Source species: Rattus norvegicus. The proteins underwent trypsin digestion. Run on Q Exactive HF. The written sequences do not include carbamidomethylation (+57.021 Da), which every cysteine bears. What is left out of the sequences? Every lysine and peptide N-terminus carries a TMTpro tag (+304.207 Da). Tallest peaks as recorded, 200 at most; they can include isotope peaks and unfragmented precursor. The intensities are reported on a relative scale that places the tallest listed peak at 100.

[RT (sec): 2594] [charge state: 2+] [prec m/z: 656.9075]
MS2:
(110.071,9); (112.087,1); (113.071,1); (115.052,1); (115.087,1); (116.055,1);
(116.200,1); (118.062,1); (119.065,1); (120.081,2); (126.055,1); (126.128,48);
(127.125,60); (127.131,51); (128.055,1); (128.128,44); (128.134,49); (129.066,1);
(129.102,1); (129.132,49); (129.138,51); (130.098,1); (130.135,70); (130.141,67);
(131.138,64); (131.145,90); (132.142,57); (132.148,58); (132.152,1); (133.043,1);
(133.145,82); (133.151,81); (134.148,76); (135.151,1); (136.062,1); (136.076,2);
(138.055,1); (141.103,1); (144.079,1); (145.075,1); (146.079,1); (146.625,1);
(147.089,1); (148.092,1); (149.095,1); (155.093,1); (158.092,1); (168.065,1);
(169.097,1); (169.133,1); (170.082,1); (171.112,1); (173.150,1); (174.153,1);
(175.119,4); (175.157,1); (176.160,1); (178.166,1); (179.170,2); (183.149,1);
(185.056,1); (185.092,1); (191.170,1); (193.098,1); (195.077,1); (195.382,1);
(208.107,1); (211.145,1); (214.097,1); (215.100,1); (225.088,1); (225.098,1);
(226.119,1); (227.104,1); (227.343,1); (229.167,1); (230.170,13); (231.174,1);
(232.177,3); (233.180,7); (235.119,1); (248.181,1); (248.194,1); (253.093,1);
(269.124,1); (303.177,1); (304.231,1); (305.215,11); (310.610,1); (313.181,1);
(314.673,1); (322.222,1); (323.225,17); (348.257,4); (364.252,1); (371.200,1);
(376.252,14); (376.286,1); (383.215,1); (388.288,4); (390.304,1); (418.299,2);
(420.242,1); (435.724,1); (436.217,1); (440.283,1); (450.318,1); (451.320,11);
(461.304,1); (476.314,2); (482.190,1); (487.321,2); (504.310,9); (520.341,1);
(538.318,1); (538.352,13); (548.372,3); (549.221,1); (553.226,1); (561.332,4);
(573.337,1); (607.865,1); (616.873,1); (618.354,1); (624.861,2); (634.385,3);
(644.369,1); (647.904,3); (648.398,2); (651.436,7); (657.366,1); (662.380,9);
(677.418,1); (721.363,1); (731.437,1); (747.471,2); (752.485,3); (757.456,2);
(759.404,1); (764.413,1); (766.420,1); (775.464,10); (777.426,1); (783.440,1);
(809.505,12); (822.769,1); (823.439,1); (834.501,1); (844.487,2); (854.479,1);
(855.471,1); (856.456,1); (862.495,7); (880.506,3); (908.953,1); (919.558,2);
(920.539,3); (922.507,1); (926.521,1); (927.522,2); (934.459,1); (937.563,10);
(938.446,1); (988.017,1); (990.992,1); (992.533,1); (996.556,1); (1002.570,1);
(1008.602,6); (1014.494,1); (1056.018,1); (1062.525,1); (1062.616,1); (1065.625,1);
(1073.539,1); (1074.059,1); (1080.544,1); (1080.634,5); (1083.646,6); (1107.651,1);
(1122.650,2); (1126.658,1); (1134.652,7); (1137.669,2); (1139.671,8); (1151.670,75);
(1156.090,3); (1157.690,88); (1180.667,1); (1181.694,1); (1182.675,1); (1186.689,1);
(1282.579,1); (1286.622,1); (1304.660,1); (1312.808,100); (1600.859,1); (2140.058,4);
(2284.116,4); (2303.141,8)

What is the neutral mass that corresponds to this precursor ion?
It is 1311.800 Da, since (m/z − 1.00728) × 2 gives that value.

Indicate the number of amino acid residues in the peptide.
7 residues long.

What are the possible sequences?
AQGTLSK, probability 99%

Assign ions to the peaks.
m/z 126.128: reporter ion
m/z 127.125: reporter ion
m/z 127.131: reporter ion
m/z 128.128: reporter ion
m/z 128.134: reporter ion
m/z 129.132: reporter ion
m/z 129.138: reporter ion
m/z 130.135: reporter ion
m/z 130.141: reporter ion
m/z 131.138: reporter ion
m/z 131.145: reporter ion
m/z 132.142: reporter ion
m/z 132.148: reporter ion
m/z 132.152: reporter ion
m/z 133.145: reporter ion
m/z 133.151: reporter ion
m/z 134.148: reporter ion
m/z 135.151: reporter ion
m/z 305.215: cleaved tag
m/z 348.257: a(1)
m/z 376.252: b(1)
m/z 451.320: y(1)
m/z 476.314: a(2)
m/z 504.310: b(2)
m/z 520.341: y(2)-H2O
m/z 538.352: y(2)
m/z 561.332: b(3)
m/z 634.385: a(4)
m/z 644.369: b(4)-H2O
m/z 647.904: parent-H2O^2
m/z 651.436: y(3)
m/z 662.380: b(4)
m/z 747.471: a(5)
m/z 752.485: y(4)
m/z 757.456: b(5)-H2O
m/z 775.464: b(5)
m/z 809.505: y(5)
m/z 834.501: a(6)
m/z 844.487: b(6)-H2O
m/z 862.495: b(6)
m/z 919.558: y(6)-H2O
m/z 920.539: y(6)-NH3
m/z 937.563: y(6)
m/z 1312.808: parent

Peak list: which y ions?
y1, y2, y3, y4, y5 and y6.